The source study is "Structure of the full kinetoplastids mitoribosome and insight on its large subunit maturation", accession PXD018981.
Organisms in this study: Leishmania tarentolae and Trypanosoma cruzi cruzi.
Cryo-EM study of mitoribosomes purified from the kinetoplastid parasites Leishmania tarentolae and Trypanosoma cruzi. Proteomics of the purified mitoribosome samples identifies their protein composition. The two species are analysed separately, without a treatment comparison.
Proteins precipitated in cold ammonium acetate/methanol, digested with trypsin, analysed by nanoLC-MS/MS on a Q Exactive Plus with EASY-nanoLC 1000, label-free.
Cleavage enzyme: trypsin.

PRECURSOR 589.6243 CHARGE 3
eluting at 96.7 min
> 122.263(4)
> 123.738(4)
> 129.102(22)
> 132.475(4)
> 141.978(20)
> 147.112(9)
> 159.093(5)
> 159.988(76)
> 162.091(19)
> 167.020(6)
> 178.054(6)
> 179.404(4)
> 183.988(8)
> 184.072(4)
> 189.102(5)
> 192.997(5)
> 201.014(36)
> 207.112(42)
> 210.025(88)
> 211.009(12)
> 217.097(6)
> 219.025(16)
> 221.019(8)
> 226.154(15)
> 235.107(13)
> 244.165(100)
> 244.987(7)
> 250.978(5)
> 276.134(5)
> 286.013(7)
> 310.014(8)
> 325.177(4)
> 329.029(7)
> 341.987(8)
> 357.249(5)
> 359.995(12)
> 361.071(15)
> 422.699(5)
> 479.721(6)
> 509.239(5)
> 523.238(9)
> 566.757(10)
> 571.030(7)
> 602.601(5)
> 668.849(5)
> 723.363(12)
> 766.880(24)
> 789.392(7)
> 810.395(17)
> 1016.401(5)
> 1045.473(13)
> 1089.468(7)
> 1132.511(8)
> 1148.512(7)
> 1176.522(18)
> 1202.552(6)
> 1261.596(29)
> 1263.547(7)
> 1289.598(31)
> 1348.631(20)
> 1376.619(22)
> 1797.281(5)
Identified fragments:
  147.112 y_1
  244.165 y_2
  357.249 y_3
  723.363 y_13++
  766.880 y_14++
  810.395 y_15++
  235.107 b_2
  129.102 y_1-H2O
  226.154 y_2-H2O
  217.097 b_2-H2O
  207.112 a_2
What it could be:
1. FSSGGEAMREVQMIPK	low, 45%
2. FSSGGEAMREVQMLPK	low, 45%
The I/L forms fit the peaks equally well.
Neutral mass: 1765.851 Da